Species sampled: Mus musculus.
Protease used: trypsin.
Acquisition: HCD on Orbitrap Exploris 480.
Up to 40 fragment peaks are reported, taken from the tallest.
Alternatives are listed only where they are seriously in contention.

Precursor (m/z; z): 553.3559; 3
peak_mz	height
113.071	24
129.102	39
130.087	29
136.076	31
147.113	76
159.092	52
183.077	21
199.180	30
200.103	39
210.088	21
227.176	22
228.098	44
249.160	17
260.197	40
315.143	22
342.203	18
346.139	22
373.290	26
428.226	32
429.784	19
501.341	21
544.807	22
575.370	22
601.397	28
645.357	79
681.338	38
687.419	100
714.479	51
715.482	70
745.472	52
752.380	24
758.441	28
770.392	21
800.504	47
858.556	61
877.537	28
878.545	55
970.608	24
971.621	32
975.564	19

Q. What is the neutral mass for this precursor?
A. First m/z − 1.00728, then × 3: 1657.046 Da.

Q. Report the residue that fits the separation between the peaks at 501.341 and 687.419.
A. The spacing comes out at 186.078. That corresponds to tryptophan (W), residue mass 186.079.

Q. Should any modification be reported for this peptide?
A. None.

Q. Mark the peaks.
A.
ion	m/z
y1 +K	147.113
y2 +I	260.197
y4 +QI	501.341
y5 +W	687.419
y6 +L	800.504
y8 +GL	970.608
b5	575.370
b7 +LG	745.472
b8 +L	858.556
b8++	429.784
y1-H2O	129.102
y1-NH3	130.087
imm. W	159.092

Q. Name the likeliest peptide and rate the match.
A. KPHLVLGLLWQIIK (very strong)

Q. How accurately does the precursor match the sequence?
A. The deviation from the calculated m/z of 553.3554 is +0.9 ppm.